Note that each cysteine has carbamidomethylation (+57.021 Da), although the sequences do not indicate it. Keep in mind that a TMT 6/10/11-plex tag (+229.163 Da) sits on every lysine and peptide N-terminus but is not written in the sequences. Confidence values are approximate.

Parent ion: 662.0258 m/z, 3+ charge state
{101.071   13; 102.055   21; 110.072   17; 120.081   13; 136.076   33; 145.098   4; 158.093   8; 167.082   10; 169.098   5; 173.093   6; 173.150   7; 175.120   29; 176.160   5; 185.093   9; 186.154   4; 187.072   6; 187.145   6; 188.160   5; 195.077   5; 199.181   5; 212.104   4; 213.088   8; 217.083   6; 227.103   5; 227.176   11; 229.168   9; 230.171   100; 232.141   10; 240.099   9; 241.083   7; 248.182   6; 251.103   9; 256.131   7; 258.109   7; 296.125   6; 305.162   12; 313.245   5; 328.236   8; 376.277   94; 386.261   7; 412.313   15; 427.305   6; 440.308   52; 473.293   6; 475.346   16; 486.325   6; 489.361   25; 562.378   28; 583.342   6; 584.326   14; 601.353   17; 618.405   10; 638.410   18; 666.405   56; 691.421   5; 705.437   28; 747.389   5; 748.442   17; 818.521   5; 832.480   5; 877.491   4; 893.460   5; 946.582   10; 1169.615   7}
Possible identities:
- PLPEPSEQEGESVK, 99%
Mods: only the fixed ones
Chemical formula: C81[13C]8H144N18[15N]2O30
Monoisotopic mass: 1983.0566 Da
Mass error: -0.5 ppm
Explained intensity: 49%
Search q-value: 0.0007
Precursor neutral mass: 1983.056 Da
Peak annotations: imm. Q 101.071; imm. E 102.055; tag ion 230.171; y1 376.277; a2 412.313; b2 440.308; y2 475.346; y3 562.378; a4 638.410; b4 666.405; y4 691.421; y5 748.442; b6-H2O 832.480; y6 877.491

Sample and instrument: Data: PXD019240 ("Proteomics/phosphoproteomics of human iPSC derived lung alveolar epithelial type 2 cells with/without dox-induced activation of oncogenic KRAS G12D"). Species of origin: Homo sapiens. The digestion used trypsin. Instrument used: Q Exactive HF-X. Fragments with a clear isotope pattern were recalculated as singly charged ions.